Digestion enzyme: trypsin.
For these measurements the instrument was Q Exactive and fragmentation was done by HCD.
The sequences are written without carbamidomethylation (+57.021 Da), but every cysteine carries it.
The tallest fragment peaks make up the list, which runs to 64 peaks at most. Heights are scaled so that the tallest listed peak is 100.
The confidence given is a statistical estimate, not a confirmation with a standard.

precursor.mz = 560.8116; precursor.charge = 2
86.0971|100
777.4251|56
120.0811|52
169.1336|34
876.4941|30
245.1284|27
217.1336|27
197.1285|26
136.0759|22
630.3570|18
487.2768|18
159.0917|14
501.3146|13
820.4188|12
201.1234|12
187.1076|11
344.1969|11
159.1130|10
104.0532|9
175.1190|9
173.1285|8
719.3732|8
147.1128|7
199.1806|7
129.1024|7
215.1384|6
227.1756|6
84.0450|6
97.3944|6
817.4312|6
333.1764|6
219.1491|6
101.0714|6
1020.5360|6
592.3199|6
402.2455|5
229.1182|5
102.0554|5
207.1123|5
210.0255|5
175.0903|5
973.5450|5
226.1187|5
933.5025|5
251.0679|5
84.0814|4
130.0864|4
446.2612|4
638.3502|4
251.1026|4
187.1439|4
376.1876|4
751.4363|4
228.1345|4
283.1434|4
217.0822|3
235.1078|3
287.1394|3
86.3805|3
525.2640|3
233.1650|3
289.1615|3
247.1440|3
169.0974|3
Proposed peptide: FPVFEVINR
Estimated confidence: 99%
Lower-ranked matches: none
PTMs: none; Calculated mass: 1119.6077 Da; Intensity explained: 67%; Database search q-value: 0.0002; Precursor neutral mass: 1119.609 Da; Residues whose order the peaks leave open: none
Matched peaks: 84.0450 -> imm(E-H2O) | 86.0971 -> imm(L/I) | 102.0554 -> imm(E) | 120.0811 -> imm(F) | 169.1336 -> PV-CO internal | 175.1190 -> y1+ | 197.1285 -> PV internal | 201.1234 -> EV-CO internal | 217.1336 -> a2+ | 219.1491 -> VF-CO internal | 228.1345 -> IN internal | 229.1182 -> EV internal | 245.1284 -> b2+ | 247.1440 -> VF internal | 289.1615 -> y2+ | 344.1969 -> b3+ | 376.1876 -> VFE internal | 402.2455 -> y3+ | 487.2768 -> y8++ | 501.3146 -> y4+ | 630.3570 -> y5+ | 719.3732 -> b6+ | 777.4251 -> y6+ | 876.4941 -> y7+ | 973.5450 -> y8+